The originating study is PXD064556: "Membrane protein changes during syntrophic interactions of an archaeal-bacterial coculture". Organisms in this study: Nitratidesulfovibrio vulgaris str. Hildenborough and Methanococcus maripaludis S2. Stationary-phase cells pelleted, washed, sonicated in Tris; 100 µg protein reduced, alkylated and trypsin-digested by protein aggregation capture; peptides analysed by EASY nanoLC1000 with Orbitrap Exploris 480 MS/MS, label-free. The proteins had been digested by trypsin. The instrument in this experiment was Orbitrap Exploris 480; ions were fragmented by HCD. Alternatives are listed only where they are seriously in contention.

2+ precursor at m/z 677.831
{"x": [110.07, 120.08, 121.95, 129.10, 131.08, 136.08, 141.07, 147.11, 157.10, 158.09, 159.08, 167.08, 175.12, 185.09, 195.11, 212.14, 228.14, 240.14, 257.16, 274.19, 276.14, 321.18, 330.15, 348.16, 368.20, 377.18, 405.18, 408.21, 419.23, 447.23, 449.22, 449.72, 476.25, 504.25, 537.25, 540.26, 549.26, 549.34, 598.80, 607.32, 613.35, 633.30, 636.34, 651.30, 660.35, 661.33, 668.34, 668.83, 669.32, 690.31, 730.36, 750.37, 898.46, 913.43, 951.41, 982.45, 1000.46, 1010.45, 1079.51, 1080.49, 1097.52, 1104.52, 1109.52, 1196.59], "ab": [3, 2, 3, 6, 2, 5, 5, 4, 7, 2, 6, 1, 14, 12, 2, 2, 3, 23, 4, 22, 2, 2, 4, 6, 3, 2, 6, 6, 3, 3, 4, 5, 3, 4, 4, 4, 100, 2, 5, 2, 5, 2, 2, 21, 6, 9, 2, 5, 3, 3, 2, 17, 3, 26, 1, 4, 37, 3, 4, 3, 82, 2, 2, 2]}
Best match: GTVPSYVNESSSK 0.99
PTMs: none
Theoretical neutral mass: 1353.6412 Da
Explained intensity: 76%
Cleavages seen: 10 of 12
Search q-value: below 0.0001
Precursor neutral mass: 1353.647 Da
Peak identities: 147.11 y1, 321.18 y3, 408.21 y4, 537.25 y5, 651.30 y6, 750.37 y7, 913.43 y8, 1000.46 y9, 1097.52 y10, 549.26 y10++, 1196.59 y11, 598.80 y11++, 159.08 b2, 129.10 y1-H2O, 982.45 y9-H2O, 1079.51 y10-H2O, 1080.49 y10-NH3, 540.26 y10-H2O++, 141.07 b2-H2O, 240.14 b3-H2O, 131.08 a2, 668.83 precursor-H2O++, 669.32 precursor-NH3++, 157.10 int. PS-CO, 167.08 int. PS-H2O, 185.09 int. PS, 330.15 int. PSY-H2O, 348.16 int. PSY, 377.18 int. YVN, 447.23 int. VPSY, 690.31 int. PSYVNE, 136.08 immonium Y